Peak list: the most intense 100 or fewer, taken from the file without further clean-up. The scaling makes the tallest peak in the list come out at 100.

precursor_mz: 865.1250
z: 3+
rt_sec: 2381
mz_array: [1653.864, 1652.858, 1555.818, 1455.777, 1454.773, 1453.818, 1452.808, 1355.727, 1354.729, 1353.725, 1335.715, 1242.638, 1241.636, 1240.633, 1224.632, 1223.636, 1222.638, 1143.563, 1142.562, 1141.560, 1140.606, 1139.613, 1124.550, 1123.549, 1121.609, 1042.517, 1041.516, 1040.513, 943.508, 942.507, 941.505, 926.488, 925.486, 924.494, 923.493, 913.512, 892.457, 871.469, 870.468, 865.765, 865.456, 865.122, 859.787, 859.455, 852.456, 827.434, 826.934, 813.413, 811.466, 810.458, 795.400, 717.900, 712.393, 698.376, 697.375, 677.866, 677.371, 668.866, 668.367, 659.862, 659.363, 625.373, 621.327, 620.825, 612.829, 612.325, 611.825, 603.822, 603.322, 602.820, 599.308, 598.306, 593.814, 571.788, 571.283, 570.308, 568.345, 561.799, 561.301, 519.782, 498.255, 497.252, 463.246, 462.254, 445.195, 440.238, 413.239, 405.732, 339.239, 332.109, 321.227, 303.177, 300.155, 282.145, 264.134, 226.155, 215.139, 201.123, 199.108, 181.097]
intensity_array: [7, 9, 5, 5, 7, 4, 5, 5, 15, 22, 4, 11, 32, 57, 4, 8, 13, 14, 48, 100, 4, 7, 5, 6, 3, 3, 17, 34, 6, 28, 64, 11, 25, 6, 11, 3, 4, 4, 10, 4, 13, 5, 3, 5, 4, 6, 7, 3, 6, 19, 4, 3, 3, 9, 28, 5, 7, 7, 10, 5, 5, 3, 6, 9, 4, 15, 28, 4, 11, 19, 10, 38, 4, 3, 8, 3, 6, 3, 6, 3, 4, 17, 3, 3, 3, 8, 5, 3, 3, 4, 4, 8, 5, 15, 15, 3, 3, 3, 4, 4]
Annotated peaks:
303.177 → y3
440.238 → y4
497.252 → y5
598.306 → y6
697.375 → y7
810.458 → y8
405.732 → y8 2+
925.486 → y9
463.246 → y9 2+
1040.513 → y10
1141.560 → y11
571.283 → y11 2+
1454.773 → y14
1555.818 → y15
1652.858 → y16
826.934 → y16 2+
226.155 → b2
339.239 → b3
568.345 → b6
625.373 → b7
712.393 → b8
870.468 → b10
941.505 → b11
519.782 → b12 2+
1139.613 → b13
570.308 → b13 2+
620.825 → b14 2+
1353.725 → b15
677.371 → b15 2+
1452.808 → b16
892.457 → b19 2+
1123.549 → y11-H2O
321.227 → b3-H2O
852.456 → b10-H2O
923.493 → b11-H2O
462.254 → b11-H2O 2+
561.301 → b13-H2O 2+
1222.638 → b14-H2O
611.825 → b14-H2O 2+
1335.715 → b15-H2O
668.367 → b15-H2O 2+
717.900 → b16-H2O 2+
913.512 → a11
859.455 → precursor-NH3 3+
865.122 → precursor 3+
181.097 → PT-H2O internal
199.108 → PT internal
201.123 → LS internal
215.139 → TL internal
282.145 → PTT-H2O internal
300.155 → PTT internal
332.109 → TDD internal
413.239 → PTTL internal
445.195 → TDDL internal
498.255 → y5 isotope
561.799 → b13-H2O 2+ isotope
571.788 → y11 2+ isotope
599.308 → y6 isotope
612.325 → b14-H2O 2+ isotope
612.829 → b14-H2O 2+ 2nd isotope
621.327 → b14 2+ isotope
668.866 → b15-H2O 2+ isotope
698.376 → y7 isotope
811.466 → y8 isotope
827.434 → y16 2+ isotope
859.787 → precursor-NH3 3+ isotope
865.456 → precursor 3+ isotope
871.469 → b10 isotope
924.494 → b11-H2O isotope
926.488 → y9 isotope
942.507 → b11 isotope
943.508 → b11 2nd isotope
1041.516 → y10 isotope
1042.517 → y10 2nd isotope
1124.550 → y11-H2O isotope
1140.606 → b13 isotope
1142.562 → y11 isotope
1143.563 → y11 2nd isotope
1223.636 → b14-H2O isotope
1224.632 → b14-H2O 2nd isotope
1354.729 → b15 isotope
1355.727 → b15 2nd isotope
1453.818 → b16 isotope
1455.777 → y14 isotope
1653.864 → y16 isotope
Sequences that fit:
1. KPLSAAGSGTAPTTLVTDDLVTGHGAR (almost certain)
Formula: C110H185N33O39; Precursor error: +0.9 ppm; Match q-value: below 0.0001; Taxon: Frankia alni; Measured neutral mass: 2592.353 Da; Order not shown by the fragments: K1-P2, S4-A6, G9-T10, G25-R27

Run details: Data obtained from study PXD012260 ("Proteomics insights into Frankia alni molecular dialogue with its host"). The origin of the sample is Frankia alni ACN14a. Sample conditions: strain: ACN14a. The digest was prepared with trypsin. Measured on Q Exactive.